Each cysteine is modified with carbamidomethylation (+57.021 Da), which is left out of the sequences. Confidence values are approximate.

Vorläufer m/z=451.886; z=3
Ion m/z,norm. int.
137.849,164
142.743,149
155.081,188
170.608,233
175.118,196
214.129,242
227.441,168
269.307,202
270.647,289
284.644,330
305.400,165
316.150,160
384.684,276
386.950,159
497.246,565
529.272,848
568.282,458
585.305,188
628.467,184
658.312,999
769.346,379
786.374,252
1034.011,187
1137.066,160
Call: GRGPEAQEGRPAE, probability 99%
Modifications: none
Matched intensity: 66%
Backbone bonds with an ion: 6 of 12
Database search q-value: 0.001
From protein: Uncharacterized protein (NVIE_027260, A0A060HVD8)
Protein positions: 30-42
Precursor neutral mass: 1352.636 Da
Stretches of unproven order: G1-R2, G3-E5, G9-R10, P11-E13
Annotated peaks:
155.081: GP internal
214.129: b2
284.644: b6++
316.150: y3
384.684: y7-H2O++
497.246: b5
529.272: y5
568.282: b6
658.312: y6
769.346: y7-NH3
786.374: y7

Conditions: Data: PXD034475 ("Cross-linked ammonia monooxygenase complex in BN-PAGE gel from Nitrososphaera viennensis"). Taxon: Nitrososphaera viennensis EN76. Conditions of this sample: strain: EN76; material: membrane protein complex (ammonia monooxygenase band); treatment: DSSO cross-linking; medium: freshwater medium with ammonium chloride and pyruvate, continuous culture; extract: DDM membrane extract, BN-PAGE band 7. The digest was prepared with trypsin. Instrument: Q Exactive HF, HCD.